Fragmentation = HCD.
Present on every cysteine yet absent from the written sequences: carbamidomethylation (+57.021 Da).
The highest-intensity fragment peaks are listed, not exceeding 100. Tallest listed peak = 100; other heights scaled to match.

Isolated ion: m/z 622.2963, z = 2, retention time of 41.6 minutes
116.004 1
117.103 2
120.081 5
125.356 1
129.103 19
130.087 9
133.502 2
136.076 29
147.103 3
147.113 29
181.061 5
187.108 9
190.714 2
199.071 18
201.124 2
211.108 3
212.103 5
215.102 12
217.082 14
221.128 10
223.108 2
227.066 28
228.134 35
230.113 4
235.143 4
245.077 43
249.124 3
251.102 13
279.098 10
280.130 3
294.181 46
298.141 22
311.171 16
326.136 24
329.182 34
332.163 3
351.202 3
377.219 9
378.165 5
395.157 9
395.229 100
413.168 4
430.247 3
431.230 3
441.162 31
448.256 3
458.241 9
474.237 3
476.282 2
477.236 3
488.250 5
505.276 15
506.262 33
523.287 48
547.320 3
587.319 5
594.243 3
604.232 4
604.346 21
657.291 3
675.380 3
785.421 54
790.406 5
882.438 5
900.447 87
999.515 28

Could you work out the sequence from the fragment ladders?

Converting the precursor at m/z 622.2963 (2+) to neutral mass gives 1242.578 Da.

y series, read from the C-terminus, beginning at water plus a proton (19.018):
y1 147.113: +128.095 = K
y2 294.181: +147.068 = F
y3 395.229: +101.048 = T
y4 523.287: +128.058 = Q
y6 785.421: +262.134 = a gap that fits V + Y (order open)
y7 900.447: +115.026 = D
y8 999.515: +99.068 = V
Difference between MH+ and the last y ion: 244.07 = a gap that fits D + E, or M(+15.99) + P (order open)

What the steps support is [244.07 Da]VD[262.134 Da]QTFK; they leave the rest open.

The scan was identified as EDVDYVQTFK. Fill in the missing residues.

- ED: calculated 244.070, observed 244.07
- YV: calculated 262.132, observed 262.134
Its calculated mass is 1242.577 Da, and the precursor gives 1242.578.

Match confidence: 0.99
Annotation: 120.081 [immonium F]; 129.103 [y1-H2O]; 130.087 [y1-NH3]; 136.076 [immonium Y]; 147.113 [y1]; 187.108 [internal DV-CO]; 212.103 [internal QT-H2O]; 215.102 [internal DV]; 217.082 [a2]; 221.128 [internal TF-CO]; 227.066 [b2-H2O]; 228.134 [internal VQ]; 230.113 [internal QT]; 245.077 [b2]; 249.124 [internal TF]; 251.102 [internal DY-CO]; 279.098 [internal DY]; 294.181 [y2]; 311.171 [internal VQT-H2O]; 326.136 [b3-H2O]; 329.182 [internal VQT]; 377.219 [y3-H2O]; 378.165 [internal VDY]; 395.229 [y3]; 441.162 [b4-H2O]; 477.236 [internal VDYV]; 505.276 [y4-H2O]; 506.262 [y4-NH3]; 523.287 [y4]; 604.232 [b5-H2O]; 604.346 [y5-H2O]; 785.421 [y6]; 882.438 [y7-H2O]; 900.447 [y7]; 999.515 [y8]